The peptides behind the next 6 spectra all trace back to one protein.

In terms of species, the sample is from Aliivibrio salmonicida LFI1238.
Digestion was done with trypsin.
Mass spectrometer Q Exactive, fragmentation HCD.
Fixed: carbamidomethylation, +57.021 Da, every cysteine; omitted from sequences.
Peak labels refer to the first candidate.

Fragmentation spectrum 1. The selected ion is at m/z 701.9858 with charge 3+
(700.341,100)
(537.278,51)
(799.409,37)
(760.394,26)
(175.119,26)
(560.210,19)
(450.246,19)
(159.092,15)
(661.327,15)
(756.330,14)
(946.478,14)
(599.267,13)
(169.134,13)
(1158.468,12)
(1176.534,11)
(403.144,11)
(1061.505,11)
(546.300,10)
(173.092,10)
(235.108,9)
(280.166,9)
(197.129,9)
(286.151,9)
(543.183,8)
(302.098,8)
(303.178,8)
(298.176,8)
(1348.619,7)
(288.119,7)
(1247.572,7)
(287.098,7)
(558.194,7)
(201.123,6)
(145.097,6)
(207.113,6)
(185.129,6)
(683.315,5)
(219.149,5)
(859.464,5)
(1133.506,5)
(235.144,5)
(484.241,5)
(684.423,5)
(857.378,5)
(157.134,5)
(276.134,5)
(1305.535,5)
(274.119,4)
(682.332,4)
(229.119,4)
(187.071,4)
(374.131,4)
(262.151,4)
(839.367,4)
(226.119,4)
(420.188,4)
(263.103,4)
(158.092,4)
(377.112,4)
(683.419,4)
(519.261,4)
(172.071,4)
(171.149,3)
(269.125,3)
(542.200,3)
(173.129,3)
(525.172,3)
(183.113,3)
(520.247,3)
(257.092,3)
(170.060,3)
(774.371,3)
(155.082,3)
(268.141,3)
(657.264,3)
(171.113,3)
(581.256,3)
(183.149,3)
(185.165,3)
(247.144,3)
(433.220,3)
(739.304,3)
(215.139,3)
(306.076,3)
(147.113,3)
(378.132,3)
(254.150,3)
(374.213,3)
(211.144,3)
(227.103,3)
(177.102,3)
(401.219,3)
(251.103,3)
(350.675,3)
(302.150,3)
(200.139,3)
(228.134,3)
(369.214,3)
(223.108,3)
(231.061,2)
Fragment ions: y1 +R = 175.119; y2 +Q = 303.178; y3 +F = 450.246; y4 +S = 537.278; y5 +Y = 700.341; y5++ = 350.675; y6 +V = 799.409; y7 +F = 946.478; y8 +D = 1061.505; y9 +D = 1176.534; y10 +A = 1247.572; y11 +T = 1348.619; b2 +WS = 274.119; b5 +NGD = 560.210; b6 +P = 657.264; b7 +V = 756.330; b8 +T = 857.378; b11 +ADD = 1158.468; b12 +F = 1305.535; y1-NH3 = 158.092; y2-NH3 = 286.151; y3-NH3 = 433.220; y4-NH3 = 520.247; y5-H2O = 682.332; y5-NH3 = 683.315; b5-H2O = 542.200; b5-NH3 = 543.183; b7-NH3 = 739.304; b8-H2O = 839.367; internal TA-CO = 145.097; internal TA-H2O = 155.082; internal PV-CO = 169.134; internal NG = 172.071; internal TA = 173.092; internal VT-CO = 173.129; internal VT-H2O = 183.113; internal AD = 187.071; internal PV = 197.129; internal VT = 201.123; internal SF-CO = 207.113; internal FV-CO = 219.149; internal YS-CO = 223.108; internal DD = 231.061; internal SF = 235.108; internal FV = 247.144; internal YS = 251.103; internal DF = 263.103; internal FQ = 276.134; internal PVT-H2O = 280.166; internal NGD = 287.098; internal TAD = 288.119; internal PVT = 298.176; internal ADD = 302.098; internal PVTA = 369.214; internal SNGD = 374.131; internal DDF = 378.132; internal TADD = 403.144; internal PVTAD = 484.241; internal PVTADD = 599.267; Imm-W = 159.092
Candidates, best first:
1. WSNGDPVTADDFVYSFQR: 0.99

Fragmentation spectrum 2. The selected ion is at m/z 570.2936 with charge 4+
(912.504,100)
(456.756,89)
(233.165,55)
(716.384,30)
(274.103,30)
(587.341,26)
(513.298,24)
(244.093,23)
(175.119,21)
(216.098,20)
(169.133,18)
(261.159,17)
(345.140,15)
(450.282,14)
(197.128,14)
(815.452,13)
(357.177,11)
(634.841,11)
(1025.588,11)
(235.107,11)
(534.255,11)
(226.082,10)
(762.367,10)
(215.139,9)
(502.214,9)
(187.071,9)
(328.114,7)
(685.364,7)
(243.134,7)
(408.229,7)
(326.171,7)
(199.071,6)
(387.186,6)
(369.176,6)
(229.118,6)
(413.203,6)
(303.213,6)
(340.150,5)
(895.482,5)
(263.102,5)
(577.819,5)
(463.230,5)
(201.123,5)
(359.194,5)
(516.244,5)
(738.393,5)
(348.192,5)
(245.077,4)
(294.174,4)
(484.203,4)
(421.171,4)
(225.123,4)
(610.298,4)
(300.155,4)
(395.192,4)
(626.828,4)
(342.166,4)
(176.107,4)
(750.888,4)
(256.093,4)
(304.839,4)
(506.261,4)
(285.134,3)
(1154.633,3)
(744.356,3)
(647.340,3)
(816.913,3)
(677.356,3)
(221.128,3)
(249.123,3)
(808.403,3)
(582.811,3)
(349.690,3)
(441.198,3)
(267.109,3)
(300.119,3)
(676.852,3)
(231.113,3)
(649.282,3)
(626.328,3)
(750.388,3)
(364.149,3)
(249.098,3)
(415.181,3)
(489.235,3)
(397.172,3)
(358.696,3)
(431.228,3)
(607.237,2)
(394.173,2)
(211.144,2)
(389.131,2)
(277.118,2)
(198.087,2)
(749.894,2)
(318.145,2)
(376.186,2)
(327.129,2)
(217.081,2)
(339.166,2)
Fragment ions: y1 +R = 175.119; y2 +K = 303.213; y3 +F = 450.282; y4 +H = 587.341; y4++ = 294.174; y5 +E = 716.384; y5++ = 358.696; y6 +V = 815.452; y6++ = 408.229; y7 +P = 912.504; y7++ = 456.756; y7+++ = 304.839; y8 +L = 1025.588; y8++ = 513.298; y9 +E = 1154.633; y9++ = 577.819; y10++ +N = 634.841; y11++ +T = 685.364; b2 +FL = 261.159; b3 +S = 348.192; b5 +GE = 534.255; b6 +L = 647.340; b7 +D = 762.367; y5-H2O++ = 349.690; y7-NH3 = 895.482; y10-NH3++ = 626.328; y11-NH3++ = 676.852; y12-H2O++ = 749.894; y12-NH3++ = 750.388; b5-H2O = 516.244; b7-H2O = 744.356; a2 = 233.165; a5 = 506.261; internal PV-CO = 169.133; internal GE = 187.071; internal PV = 197.128; internal TN-H2O = 198.087; internal LS = 201.123; internal LP = 211.144; internal EL-CO = 215.139; internal TN = 216.098; internal FT-CO = 221.128; internal EL-H2O = 225.123; internal NE-H2O = 226.082; internal LD = 229.118; internal FT-H2O = 231.113; internal DF-CO = 235.107; internal EL = 243.134; internal NE = 244.093; internal EH-H2O = 249.098; internal FT = 249.123; internal SGE-H2O = 256.093; internal DF = 263.102; internal EH = 267.109; internal SGE = 274.103; internal HF = 285.134; internal GEL = 300.155; internal PVE = 326.171; internal TNE-H2O = 327.129; internal NEL-H2O = 339.166; internal TNE = 345.140; internal NEL = 357.177; internal DFT = 364.149; internal LDF = 376.186; internal LSGE = 387.186; internal GELD = 415.181; internal PVEH = 463.230; internal PVEHF = 610.298; internal PVEHFK = 738.393; y10-NH3++ 13C = 626.828; y11-NH3++ 13C = 677.356; y12-NH3++ 13C = 750.888
Candidates, best first:
1. FLSGELDFTNELPVEHFKR: 0.99

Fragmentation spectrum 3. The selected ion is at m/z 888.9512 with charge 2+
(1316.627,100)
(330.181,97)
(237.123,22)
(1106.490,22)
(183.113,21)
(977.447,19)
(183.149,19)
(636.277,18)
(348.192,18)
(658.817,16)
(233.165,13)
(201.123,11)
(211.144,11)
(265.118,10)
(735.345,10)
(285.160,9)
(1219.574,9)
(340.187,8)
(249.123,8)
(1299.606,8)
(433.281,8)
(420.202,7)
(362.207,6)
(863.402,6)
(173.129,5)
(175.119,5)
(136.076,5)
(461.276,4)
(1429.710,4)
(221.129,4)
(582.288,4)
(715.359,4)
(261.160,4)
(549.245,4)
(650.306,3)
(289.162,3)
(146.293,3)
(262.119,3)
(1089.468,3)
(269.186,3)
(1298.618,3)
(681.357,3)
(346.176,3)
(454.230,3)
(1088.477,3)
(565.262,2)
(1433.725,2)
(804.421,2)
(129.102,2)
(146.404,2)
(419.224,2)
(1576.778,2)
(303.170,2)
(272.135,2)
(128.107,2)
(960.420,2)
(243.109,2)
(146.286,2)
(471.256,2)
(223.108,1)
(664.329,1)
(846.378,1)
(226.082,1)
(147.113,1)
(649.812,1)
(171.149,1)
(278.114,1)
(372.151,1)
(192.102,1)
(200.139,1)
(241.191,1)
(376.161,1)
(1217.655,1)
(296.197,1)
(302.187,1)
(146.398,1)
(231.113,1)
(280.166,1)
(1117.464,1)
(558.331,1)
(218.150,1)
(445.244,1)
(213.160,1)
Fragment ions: y1 +R = 175.119; y2 +N = 289.162; y3 +M = 420.202; y4 +E = 549.245; y5 +S = 636.277; y6 +V = 735.345; y7 +Q = 863.402; y8 +N = 977.447; y9 +E = 1106.490; y10 +I = 1219.574; y11 +P = 1316.627; y11++ = 658.817; y12 +L = 1429.710; y12++ = 715.359; y13 +F = 1576.778; b2 +VT = 201.123; b3 +F = 348.192; b4 +L = 461.276; b5 +P = 558.331; y2-NH3 = 272.135; y7-NH3 = 846.378; y8-NH3 = 960.420; y9-H2O = 1088.477; y9-NH3 = 1089.468; y11-H2O = 1298.618; y11-NH3 = 1299.606; y11-H2O++ = 649.812; y11-NH3++ = 650.306; b2-H2O = 183.113; b3-H2O = 330.181; a2 = 173.129; a4 = 433.281; internal LP-CO = 183.149; internal LP = 211.144; internal TF-CO = 221.129; internal TF-H2O = 231.113; internal FL-CO = 233.165; internal NQ = 243.109; internal TF = 249.123; internal FL = 261.160; internal PIE = 340.187; internal TFL = 362.207; internal ENQ = 372.151; internal PIEN = 454.230; internal PIENQ = 582.288; internal PIENQV = 681.357
Candidates, best first:
1. VTFLPIENQVSEMNR: 0.99
Further peaks fit a co-eluting peptide: TYISYNFNLISEGDKLGTAGVSNAK (3+, m/z 888.12): y1 = 147.113; y2 = 218.150; b2 = 265.118; y4 = 419.224; y9 = 804.421; y13 = 1217.655; y15 = 1433.725

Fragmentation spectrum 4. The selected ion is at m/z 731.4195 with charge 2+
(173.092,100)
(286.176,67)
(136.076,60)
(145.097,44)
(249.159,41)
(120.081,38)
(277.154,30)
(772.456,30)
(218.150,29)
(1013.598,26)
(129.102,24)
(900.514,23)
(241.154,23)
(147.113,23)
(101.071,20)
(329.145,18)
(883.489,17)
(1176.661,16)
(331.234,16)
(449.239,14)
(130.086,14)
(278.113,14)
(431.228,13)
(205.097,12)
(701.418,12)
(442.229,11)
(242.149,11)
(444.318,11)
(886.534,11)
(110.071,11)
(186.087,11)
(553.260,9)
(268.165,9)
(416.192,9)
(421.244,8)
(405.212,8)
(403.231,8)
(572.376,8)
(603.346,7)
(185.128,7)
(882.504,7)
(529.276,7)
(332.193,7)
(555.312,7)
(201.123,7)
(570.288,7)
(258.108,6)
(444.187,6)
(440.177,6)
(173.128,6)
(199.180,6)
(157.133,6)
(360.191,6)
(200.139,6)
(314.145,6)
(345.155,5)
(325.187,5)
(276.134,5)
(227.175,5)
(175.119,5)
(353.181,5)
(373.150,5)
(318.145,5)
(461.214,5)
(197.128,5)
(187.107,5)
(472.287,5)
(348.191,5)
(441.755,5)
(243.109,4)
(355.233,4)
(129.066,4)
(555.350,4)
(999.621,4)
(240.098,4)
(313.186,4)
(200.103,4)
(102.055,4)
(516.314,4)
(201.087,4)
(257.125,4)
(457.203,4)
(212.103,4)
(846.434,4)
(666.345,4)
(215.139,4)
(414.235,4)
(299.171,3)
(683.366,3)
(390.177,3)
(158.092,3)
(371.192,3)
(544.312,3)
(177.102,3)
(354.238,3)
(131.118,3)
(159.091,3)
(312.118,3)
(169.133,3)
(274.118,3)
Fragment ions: y1 +K = 147.113; y2 +A = 218.150; y3 +L = 331.234; y4 +L = 444.318; y5 +Q = 572.376; y6 +E = 701.418; y7 +A = 772.456; y8 +Q = 900.514; y9 +L = 1013.598; y10 +Y = 1176.661; b2 +TA = 173.092; b3 +I = 286.176; b4 +Y = 449.239; y1-H2O = 129.102; y1-NH3 = 130.086; y2-H2O = 200.139; y2-NH3 = 201.123; y5-NH3 = 555.350; y8-H2O = 882.504; y8-NH3 = 883.489; y8-H2O++ = 441.755; b3-H2O = 268.165; b4-H2O = 431.228; b5-H2O = 544.312; a2 = 145.097; a4 = 421.244; internal AI-CO = 157.133; internal AI = 185.128; internal LL-CO = 199.180; internal QA = 200.103; internal AE = 201.087; internal LL = 227.175; internal EQ-H2O = 240.098; internal LQ = 242.149; internal IY-CO = 249.159; internal EQ = 258.108; internal IY = 277.154; internal LQA = 313.186; internal QAE = 329.145; internal AIY = 348.191; internal EQL-H2O = 353.181; internal QLL = 355.233; internal EQL = 371.192; internal YLQ = 405.212; internal LQAE = 442.229; internal QAEQ = 457.203; Imm-Q = 101.071; Imm-E = 102.055; Imm-Y = 136.076
Candidates, best first:
1. TAIYLQAEQLLAK: 0.99

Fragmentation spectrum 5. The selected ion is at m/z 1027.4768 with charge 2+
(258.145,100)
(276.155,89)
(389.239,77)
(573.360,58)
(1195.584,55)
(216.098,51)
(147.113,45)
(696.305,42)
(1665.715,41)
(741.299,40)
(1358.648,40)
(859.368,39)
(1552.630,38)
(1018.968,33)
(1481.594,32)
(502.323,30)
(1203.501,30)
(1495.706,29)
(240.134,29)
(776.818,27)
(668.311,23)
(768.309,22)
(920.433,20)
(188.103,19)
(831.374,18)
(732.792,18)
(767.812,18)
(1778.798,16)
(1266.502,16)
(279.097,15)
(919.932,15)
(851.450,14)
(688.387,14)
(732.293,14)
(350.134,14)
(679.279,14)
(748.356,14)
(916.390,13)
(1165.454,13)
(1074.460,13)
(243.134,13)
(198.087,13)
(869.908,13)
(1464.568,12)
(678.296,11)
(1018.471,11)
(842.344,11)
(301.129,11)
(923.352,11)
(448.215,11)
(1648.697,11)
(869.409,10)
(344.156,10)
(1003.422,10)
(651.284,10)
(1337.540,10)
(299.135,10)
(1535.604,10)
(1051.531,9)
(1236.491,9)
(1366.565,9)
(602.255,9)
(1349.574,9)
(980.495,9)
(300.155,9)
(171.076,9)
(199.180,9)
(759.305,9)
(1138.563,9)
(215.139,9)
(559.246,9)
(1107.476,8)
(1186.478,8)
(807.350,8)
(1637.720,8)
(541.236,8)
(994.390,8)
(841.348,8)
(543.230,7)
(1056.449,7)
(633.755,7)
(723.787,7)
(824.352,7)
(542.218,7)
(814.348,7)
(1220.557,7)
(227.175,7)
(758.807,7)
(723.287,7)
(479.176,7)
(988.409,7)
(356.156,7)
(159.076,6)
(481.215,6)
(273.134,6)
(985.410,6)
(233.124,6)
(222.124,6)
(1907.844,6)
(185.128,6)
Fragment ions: y1 +K = 147.113; y2 +E = 276.155; y3 +I = 389.239; y4 +L = 502.323; y5 +A = 573.360; y6 +D = 688.387; y7 +Y = 851.450; y8 +E = 980.495; y9 +A = 1051.531; y10 +S = 1138.563; y11 +G = 1195.584; y12 +Y = 1358.648; y13 +H = 1495.706; y13++ = 748.356; y16++ +GGQ = 869.409; y17++ +T = 919.932; b2 +NT = 216.098; b6 = 559.246; b7 +H = 696.305; b8 +Y = 859.368; b9 +G = 916.390; b10 +S = 1003.422; b11 +A = 1074.460; b12 +E = 1203.501; b12++ = 602.255; b13 +Y = 1366.565; b14 +D = 1481.594; b14++ = 741.299; b15 +A = 1552.630; b15++ = 776.818; b16 +L = 1665.715; b17 +I = 1778.798; b18 +E = 1907.844; y2-H2O = 258.145; b2-H2O = 198.087; b3-H2O = 299.135; b4-H2O = 356.156; b6-H2O = 541.236; b6-NH3 = 542.218; b7-H2O = 678.296; b7-NH3 = 679.279; b8-NH3 = 842.344; b10-H2O = 985.410; b11-H2O = 1056.449; b12-NH3 = 1186.478; b14-NH3 = 1464.568; b14-H2O++ = 732.293; b14-NH3++ = 732.792; b15-NH3 = 1535.604; b15-H2O++ = 767.812; b15-NH3++ = 768.309; b16-NH3 = 1648.697; b16-H2O++ = 824.352; a2 = 188.103; a7 = 668.311; a8 = 831.374; a16 = 1637.720; prec-H2O++ = 1018.471; prec-NH3++ = 1018.968; internal TG = 159.076; internal AL = 185.128; internal LI-CO = 199.180; internal IE-CO = 215.139; internal LI = 227.175; internal IE = 243.134; internal HY-CO = 273.134; internal YD = 279.097; internal DAL = 300.155; internal HY = 301.129; internal TGGQ = 344.156; internal YDA = 350.134; internal AEYD = 479.176; y16++ 13C = 869.908; y17++ 13C = 920.433
Candidates, best first:
1. NTTGGQHYGSAEYDALIEK: 0.99

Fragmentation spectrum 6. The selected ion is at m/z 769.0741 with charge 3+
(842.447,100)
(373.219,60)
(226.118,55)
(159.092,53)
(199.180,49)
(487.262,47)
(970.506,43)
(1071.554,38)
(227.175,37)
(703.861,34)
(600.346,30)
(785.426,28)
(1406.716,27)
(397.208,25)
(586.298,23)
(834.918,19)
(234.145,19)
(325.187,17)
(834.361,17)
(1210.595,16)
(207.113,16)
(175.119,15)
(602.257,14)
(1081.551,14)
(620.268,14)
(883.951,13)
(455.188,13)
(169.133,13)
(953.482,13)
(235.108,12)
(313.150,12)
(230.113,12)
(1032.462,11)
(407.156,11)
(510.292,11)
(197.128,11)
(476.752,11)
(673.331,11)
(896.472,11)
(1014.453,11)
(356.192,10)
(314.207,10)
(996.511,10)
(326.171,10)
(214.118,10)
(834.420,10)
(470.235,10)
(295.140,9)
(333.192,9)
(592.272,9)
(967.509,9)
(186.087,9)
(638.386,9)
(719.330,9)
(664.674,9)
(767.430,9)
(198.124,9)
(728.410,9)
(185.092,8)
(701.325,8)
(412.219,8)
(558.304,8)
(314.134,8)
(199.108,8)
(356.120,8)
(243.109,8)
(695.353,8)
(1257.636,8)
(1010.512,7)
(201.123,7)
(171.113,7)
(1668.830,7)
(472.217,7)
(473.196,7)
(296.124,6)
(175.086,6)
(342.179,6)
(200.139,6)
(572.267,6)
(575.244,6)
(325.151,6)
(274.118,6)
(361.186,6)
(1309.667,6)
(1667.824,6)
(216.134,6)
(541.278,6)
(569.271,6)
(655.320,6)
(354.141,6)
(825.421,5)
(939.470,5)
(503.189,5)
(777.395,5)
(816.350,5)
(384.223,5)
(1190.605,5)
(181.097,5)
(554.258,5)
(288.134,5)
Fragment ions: y2 +SK = 234.145; y3 +Y = 397.208; y3++ = 199.108; y4 +I = 510.292; y6 +EK = 767.430; y7 +E = 896.472; y8 +A = 967.509; y9 +N = 1081.551; y9++ = 541.278; y10 +E = 1210.595; y11 +V = 1309.667; y12 +P = 1406.716; y12++ = 703.861; y13++ +F = 777.395; y15++ +GG = 834.420; y16++ +V = 883.951; y18++ +PQ = 996.511; y18+++ = 664.674; b2 +LL = 227.175; b3 +S = 314.207; b6 +PQV = 638.386; b16 = 1667.824; y2-H2O = 216.134; y12-NH3++ = 695.353; y17-NH3++ = 939.470; a2 = 199.180; internal VGG = 214.118; internal SPQ-H2O = 295.140; internal SPQ = 313.150; internal PQV = 325.187; internal PVE = 326.171; internal QVGG = 342.179; internal VGGF = 361.186; internal SPQV = 412.219; internal PQVGGF = 586.298; y15++ 13C = 834.918; b16 13C = 1668.830
Candidates, best first:
1. LLSPQVGGFPVENAEEKIYSK: 0.99

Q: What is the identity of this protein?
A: Oligopeptide transport system permease protein B (oppA, B6EH49).

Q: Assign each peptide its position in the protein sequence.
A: WSNGDPVTADDFVYSFQR (120-137), VTFLPIENQVSEMNR (259-273), FLSGELDFTNELPVEHFKR (274-292), NTTGGQHYGSAEYDALIEK (471-489), TAIYLQAEQLLAK (500-512), LLSPQVGGFPVENAEEKIYSK (527-547).

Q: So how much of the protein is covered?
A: 105 out of 554 residues (19%).